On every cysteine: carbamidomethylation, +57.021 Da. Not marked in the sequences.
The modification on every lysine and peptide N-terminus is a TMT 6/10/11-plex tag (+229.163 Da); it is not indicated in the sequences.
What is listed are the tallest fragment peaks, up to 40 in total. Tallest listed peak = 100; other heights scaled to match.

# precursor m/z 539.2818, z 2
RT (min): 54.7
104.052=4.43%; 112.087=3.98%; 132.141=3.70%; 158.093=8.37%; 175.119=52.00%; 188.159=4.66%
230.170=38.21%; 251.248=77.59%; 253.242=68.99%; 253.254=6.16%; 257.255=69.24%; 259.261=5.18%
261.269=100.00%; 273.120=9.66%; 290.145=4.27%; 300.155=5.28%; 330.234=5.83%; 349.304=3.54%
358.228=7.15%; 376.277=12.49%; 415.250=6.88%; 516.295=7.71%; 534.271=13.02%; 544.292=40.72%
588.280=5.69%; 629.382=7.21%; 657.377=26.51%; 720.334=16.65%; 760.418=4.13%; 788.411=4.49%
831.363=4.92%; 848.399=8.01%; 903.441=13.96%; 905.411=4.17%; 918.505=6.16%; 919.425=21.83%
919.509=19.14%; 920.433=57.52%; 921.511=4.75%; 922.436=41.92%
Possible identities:
  QGELMDR, 99%
PTMs: only the fixed ones; Elemental formula: C41[13C]4H77N12[15N]O15S; Monoisotopic mass: 1076.5487 Da; Mass error: +0.3 ppm; Share of listed intensity explained: 35%; Cleavages seen: 6 of 6; Organism: Mytilus galloprovincialis; Stretches of unproven order: none
Fragment assignments:
104.052=4.43% "M immonium"; 112.087=3.98% "R-NH3 immonium"; 132.141=3.70% "unknown"; 158.093=8.37% "y(1)-NH3"; 175.119=52.00% "y(1)"; 188.159=4.66% "unknown"
230.170=38.21% "cleaved tag"; 251.248=77.59% "unknown"; 253.242=68.99% "unknown"; 253.254=6.16% "unknown"; 257.255=69.24% "unknown"; 259.261=5.18% "unknown"
261.269=100.00% "unknown"; 273.120=9.66% "y(2)-NH3"; 290.145=4.27% "y(2)"; 300.155=5.28% "int GEL"; 330.234=5.83% "a(1)"; 349.304=3.54% "unknown"
358.228=7.15% "b(1)"; 376.277=12.49% "unknown"; 415.250=6.88% "b(2)"; 516.295=7.71% "a(3)"; 534.271=13.02% "y(4)"; 544.292=40.72% "b(3)"
588.280=5.69% "unknown"; 629.382=7.21% "a(4)"; 657.377=26.51% "b(4)"; 720.334=16.65% "y(6)"; 760.418=4.13% "a(5)"; 788.411=4.49% "b(5)"
831.363=4.92% "unknown"; 848.399=8.01% "unknown"; 903.441=13.96% "b(6)"; 905.411=4.17% "unknown"; 918.505=6.16% "unknown"; 919.425=21.83% "unknown"
919.509=19.14% "unknown"; 920.433=57.52% "unknown"; 921.511=4.75% "unknown"; 922.436=41.92% "unknown"

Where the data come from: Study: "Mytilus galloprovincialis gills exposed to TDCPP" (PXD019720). The sample under study is from Mytilus galloprovincialis. Gill proteins extracted in urea/thiourea/CHAPS, pooled (4 gills), acetone-precipitated, reduced, alkylated, trypsin-digested, TMT6plex-labelled, high-pH reversed-phase fractionated (8 fractions); nanoLC-MS/MS on an LTQ Orbitrap Elite. The sample: run type: fraction series; material: gills; mixed conditions: control, solvent control (acetone) and TDCPP 10 µg/L at 7 and 28 days; extract: high pH reversed-phase peptide fraction; fraction: fraction 1. Protease used: trypsin. Instrument of acquisition: LTQ Orbitrap Elite.